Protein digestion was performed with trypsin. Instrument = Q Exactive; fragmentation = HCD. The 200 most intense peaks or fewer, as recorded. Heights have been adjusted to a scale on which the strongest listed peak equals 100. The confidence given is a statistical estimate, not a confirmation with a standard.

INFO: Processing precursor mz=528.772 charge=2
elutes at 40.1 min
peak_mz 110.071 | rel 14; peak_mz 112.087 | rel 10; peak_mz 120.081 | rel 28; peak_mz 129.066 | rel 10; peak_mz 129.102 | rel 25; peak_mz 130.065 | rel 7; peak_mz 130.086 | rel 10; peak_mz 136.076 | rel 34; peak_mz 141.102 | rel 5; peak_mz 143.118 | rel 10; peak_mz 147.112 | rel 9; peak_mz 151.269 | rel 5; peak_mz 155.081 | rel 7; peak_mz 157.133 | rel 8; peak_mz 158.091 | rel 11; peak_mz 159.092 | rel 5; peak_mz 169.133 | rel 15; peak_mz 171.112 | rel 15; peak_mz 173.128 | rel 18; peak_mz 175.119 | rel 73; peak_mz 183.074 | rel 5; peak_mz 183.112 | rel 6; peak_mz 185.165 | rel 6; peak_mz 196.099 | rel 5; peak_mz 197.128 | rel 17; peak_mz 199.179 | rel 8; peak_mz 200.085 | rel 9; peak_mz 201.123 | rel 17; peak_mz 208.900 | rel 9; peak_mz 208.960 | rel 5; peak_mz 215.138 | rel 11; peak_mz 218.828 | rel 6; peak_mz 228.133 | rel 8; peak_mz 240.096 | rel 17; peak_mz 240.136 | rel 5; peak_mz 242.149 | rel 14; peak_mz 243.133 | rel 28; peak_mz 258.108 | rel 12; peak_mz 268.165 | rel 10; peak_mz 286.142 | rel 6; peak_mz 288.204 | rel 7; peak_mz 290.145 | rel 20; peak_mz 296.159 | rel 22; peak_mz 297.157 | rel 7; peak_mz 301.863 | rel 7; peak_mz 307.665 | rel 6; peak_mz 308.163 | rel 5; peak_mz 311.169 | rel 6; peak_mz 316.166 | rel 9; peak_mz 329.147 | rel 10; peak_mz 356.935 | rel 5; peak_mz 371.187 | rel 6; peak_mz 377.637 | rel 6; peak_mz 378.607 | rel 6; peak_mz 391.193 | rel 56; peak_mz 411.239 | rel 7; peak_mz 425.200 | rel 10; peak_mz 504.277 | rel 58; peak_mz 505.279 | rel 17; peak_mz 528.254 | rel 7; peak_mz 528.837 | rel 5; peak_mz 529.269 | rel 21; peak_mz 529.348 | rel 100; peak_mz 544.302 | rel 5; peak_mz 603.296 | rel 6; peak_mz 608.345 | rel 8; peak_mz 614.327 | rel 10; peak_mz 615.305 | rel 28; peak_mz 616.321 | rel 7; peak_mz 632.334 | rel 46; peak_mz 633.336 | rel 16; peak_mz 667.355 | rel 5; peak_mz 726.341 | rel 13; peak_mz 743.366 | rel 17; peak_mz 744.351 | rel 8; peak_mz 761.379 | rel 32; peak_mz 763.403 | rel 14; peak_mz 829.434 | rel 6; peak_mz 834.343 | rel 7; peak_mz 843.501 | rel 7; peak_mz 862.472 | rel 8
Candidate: [Gln->pyro-Glu]-QALEQLTDR
Confidence: very strong
Next best: n/a
Mods: cyclisation to pyroglutamate on the N-terminus
Calculated mass: 1055.5247 Da
Explained intensity: 48%
Observed mass: 1055.529 Da
Residues the ladder does not order: Q1-A2
Peak labels:
112.09 → immonium R-NH3
155.08 → a2
158.09 → y1-NH3
175.12 → y1
183.07 → b2
197.13 → int LT-H2O
215.14 → int LT
240.10 → int EQ-H2O
242.15 → int QL
243.13 → int LE
258.11 → int EQ
268.17 → a3
290.15 → y2
296.16 → b3
307.67 → y5-H2O(2+)
391.19 → y3
425.20 → b4
504.28 → y4
505.28 → y4+i
614.33 → y5-H2O
615.31 → y5-NH3
632.33 → y5
633.34 → y5+i
743.37 → y6-H2O
744.35 → y6-NH3
761.38 → y6